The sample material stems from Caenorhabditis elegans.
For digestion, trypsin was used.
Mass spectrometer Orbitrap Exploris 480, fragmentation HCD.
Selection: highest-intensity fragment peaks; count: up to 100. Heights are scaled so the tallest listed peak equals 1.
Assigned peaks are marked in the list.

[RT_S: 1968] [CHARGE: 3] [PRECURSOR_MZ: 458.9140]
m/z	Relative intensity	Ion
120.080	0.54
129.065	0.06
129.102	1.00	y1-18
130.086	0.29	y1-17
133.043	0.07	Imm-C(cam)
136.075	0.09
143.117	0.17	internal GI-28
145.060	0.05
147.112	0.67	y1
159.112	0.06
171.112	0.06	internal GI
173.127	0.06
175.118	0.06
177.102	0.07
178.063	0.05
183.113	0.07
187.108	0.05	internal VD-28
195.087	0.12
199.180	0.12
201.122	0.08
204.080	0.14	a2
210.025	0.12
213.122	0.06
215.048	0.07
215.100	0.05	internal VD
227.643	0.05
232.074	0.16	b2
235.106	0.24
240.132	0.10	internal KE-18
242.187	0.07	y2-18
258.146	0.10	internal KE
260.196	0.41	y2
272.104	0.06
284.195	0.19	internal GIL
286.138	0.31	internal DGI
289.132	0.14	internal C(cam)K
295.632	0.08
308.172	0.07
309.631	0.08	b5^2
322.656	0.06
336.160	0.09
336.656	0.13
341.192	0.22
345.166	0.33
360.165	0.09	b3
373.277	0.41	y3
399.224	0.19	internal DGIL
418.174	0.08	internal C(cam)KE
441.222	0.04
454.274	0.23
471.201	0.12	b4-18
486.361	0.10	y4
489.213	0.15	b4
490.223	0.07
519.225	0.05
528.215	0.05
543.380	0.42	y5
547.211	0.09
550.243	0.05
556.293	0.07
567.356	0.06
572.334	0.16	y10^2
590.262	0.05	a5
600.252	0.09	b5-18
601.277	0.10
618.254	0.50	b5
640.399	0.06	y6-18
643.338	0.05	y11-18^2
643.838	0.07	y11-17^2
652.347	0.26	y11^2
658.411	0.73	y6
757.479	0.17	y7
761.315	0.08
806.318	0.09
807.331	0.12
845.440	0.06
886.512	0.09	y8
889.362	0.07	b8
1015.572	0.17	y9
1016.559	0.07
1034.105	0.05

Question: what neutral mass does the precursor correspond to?
Take the m/z, subtract 1.00728, multiply what remains by 3, and you get 1373.720 Da.

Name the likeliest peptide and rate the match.
AC(cam)KEEVDGILLK
Match confidence: firm

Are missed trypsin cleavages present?
The peptide has 1, after K3.

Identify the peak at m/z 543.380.
Ion y5 is the peak at m/z 543.380: the last 5 residues (GILLK), charge 1+.

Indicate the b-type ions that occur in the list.
b2, b3, b4, b5 and b8.

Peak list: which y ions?
y1, y2, y3, y4, y5, y6, y7, y8, y9, y10 and y11.